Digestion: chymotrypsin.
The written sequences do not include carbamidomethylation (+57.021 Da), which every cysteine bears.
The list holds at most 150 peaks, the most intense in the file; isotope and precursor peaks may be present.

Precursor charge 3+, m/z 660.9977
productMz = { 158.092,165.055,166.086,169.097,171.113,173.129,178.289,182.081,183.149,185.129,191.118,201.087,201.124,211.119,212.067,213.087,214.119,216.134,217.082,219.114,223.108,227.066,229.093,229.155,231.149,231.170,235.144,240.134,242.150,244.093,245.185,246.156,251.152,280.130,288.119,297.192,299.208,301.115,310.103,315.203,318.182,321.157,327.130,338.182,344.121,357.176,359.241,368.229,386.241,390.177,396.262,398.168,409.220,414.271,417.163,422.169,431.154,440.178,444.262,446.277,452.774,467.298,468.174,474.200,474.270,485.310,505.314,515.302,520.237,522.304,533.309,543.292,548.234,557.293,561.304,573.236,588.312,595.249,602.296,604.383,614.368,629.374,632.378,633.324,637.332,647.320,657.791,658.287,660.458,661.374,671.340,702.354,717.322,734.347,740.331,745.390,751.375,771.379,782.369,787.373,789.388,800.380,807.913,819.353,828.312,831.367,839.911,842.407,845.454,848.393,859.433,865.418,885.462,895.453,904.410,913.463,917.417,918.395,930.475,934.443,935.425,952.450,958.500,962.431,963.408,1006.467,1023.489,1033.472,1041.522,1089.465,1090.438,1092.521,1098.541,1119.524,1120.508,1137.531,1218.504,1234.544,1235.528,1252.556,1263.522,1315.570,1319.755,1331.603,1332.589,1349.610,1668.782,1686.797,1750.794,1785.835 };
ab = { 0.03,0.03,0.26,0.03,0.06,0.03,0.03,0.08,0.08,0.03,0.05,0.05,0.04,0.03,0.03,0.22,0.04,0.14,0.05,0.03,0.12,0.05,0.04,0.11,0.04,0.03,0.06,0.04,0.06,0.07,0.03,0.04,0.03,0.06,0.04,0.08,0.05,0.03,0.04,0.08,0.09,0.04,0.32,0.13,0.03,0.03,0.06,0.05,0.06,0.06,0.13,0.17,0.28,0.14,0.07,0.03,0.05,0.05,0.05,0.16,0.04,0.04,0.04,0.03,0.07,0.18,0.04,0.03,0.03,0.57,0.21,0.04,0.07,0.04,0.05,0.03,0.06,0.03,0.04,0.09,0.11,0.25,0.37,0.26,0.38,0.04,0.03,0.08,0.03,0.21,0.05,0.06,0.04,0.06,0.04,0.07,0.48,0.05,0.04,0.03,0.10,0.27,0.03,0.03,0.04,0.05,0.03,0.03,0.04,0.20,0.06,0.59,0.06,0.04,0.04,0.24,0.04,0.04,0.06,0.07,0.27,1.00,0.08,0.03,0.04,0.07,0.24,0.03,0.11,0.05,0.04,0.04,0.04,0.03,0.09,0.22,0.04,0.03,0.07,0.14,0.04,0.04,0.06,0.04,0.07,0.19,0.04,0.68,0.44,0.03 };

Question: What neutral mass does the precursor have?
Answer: 1979.971 Da = 3 × (m/z − 1.00728).

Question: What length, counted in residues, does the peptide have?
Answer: Number of residues: 18.

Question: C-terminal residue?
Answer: Tyrosine, symbol Y.

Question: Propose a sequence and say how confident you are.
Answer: VSKVAFPDNASNNDLARY (99%)

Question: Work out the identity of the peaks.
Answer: y(8) = 952.450 | y(7) = 865.418 | y(4) = 522.304 | y(6) = 751.375 | y(5) = 637.332 | b(6) = 632.378 | internal PDN = 327.130 | y(3) = 409.220 | y(8)-NH3 = 935.425 | y(9) = 1023.489 | internal PD = 213.087 | y(10) = 1137.531 | y(7)-NH3 = 848.393 | y(12) = 1349.610 | b(5) = 485.310 | internal PDNA = 398.168 | internal KVAF = 446.277 | internal SK = 216.134 | b(4) = 414.271 | y(11) = 1252.556 | b(4)-H2O = 396.262 | y(2) = 338.182 | b(6)-H2O = 614.368 | a(6) = 604.383 | y(10)-NH3 = 1120.508 | internal VAF = 318.182 | y(1) = 182.081 | b(3)-H2O = 297.192 | b(3) = 315.203 | b(9) = 958.500 | y(11)-NH3 = 1235.528 | y(8)-H2O = 934.443 | y(12)-NH3 = 1332.589 | y(9)-NH3 = 1006.467 | internal SKVA = 386.241 | y(6)-NH3 = 734.347 | internal VA = 171.113 | internal KVA = 299.208 | internal AF-CO = 191.118 | internal SNND = 431.154 | y(2)-NH3 = 321.157 | y(12)-H2O = 1331.603 | y(13)-NH3 2+ = 740.331 | b(5)-H2O = 467.298 | internal NN = 229.093 | internal LA = 185.129 | internal FPDN = 474.200 | internal NND = 344.121 | internal DNA = 301.115 | b(2)-H2O = 169.097 | y(10)-H2O = 1119.524 | internal AF = 219.114 | y(11)-H2O = 1234.544

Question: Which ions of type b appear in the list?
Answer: b3, b4, b5, b6 and b9.

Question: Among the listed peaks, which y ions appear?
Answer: y1, y2, y3, y4, y5, y6, y7, y8, y9, y10, y11 and y12.

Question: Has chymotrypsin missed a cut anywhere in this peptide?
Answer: Number missed: 1, directly after L15.